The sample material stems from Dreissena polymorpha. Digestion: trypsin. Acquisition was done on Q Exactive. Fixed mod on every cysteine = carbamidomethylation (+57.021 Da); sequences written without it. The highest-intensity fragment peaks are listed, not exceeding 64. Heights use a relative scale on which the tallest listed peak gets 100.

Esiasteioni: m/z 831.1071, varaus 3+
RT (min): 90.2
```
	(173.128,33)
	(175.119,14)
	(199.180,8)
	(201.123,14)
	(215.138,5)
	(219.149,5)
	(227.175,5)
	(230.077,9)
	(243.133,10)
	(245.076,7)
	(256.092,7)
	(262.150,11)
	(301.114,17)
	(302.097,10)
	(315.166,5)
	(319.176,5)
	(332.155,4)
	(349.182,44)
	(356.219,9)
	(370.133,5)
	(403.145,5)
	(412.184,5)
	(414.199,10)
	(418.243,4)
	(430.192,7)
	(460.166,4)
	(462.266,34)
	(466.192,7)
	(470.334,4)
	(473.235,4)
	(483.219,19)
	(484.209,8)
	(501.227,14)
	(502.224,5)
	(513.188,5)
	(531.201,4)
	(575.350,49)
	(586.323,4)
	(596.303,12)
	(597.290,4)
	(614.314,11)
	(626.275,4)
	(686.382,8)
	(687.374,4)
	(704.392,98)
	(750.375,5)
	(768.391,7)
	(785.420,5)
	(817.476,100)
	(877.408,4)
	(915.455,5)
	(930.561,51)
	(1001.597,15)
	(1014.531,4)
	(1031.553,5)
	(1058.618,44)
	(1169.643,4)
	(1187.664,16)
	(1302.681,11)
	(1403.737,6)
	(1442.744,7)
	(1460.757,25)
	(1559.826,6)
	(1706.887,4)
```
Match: SINDAIK[Carbamyl]FVGTDEGALIEILSSR
How sure: probable
Modifications: carbamylation on K7 | Formula: C108H179N29O38 | Precursor mass error: +1.2 ppm | Explained intensity: 92% | Cleavages seen: 21 of 22 | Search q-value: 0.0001 | Neutral mass: 2490.299 Da | Order not shown by the fragments: S1-I2
Fragment annotation: 817.48 [y(7)], 704.39 [y(6)], 930.56 [y(8)], 575.35 [y(5)], 349.18 [y(3)], 1058.62 [y(10)], 462.27 [y(4)], 173.13 [a(2)], 1460.76 [y(14)], 483.22 [b(5)-18], 301.11 [int. NDA], 1187.66 [y(11)], 1001.60 [y(9)], 501.23 [b(5)], 175.12 [y(1)], 201.12 [b(2)], 596.30 [b(6)-18], 262.15 [y(2)], 1302.68 [y(12)], 614.31 [b(6)], 302.10 [int. DEG], 414.20 [int. INDA], 243.13 [int. IE], 230.08 [int. ND], 356.22 [int. LIE], 199.18 [int. LI-28], 686.38 [y(6)-18], 1442.74 [y(14)-18], 768.39 [b(7)-17], 430.19 [b(4)], 245.08 [int. DE], 1403.74 [y(13)], 1559.83 [y(15)], 785.42 [b(7)], 412.18 [b(4)-18], 403.15 [int. GTDE], 315.17 [b(3)], 227.18 [int. LI], 915.46 [b(8)-17], 1031.55 [b(9)], 215.14 [int. IE-28], 319.18 [int. K[Carbamyl]F], 597.29 [b(6)-17], 1014.53 [b(9)-17], 332.16 [y(3)-17], 1706.89 [y(16)], 418.24 [int. K[Carbamyl]FV], 1169.64 [y(11)-18], 473.24 [a(5)], 586.32 [a(6)]